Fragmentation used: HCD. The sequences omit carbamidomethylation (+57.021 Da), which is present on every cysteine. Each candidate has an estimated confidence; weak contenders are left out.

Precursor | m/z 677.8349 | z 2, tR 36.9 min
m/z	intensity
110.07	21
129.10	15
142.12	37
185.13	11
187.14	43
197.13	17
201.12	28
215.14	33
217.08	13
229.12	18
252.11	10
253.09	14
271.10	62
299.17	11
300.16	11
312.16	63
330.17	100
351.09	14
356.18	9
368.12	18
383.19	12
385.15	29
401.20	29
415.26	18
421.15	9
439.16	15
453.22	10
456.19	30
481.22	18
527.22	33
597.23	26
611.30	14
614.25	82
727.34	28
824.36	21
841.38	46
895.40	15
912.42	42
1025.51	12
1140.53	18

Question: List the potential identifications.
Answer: ITDLANLSAANHD, probability 99%

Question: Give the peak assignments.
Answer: {"immonium H": 110.07, "internal LA": 185.13, "a2": 187.14, "b2-H2O": 197.13, "internal LS": 201.12, "b2": 215.14, "internal TD": 217.08, "internal DL": 229.12, "internal NH": 252.11, "y2-H2O": 253.09, "y2": 271.10, "internal LAN": 299.17, "internal DLA": 300.16, "b3-H2O": 312.16, "b3": 330.17, "y3-NH3": 368.12, "y3": 385.15, "internal TDLA": 401.20, "y4-NH3": 439.16, "y4": 456.19, "y5": 527.22, "y6-NH3": 597.23, "b6-NH3": 611.30, "y6": 614.25, "y7": 727.34, "y8-NH3": 824.36, "y8": 841.38, "y9-NH3": 895.40, "y9": 912.42, "y10": 1025.51, "y11": 1140.53}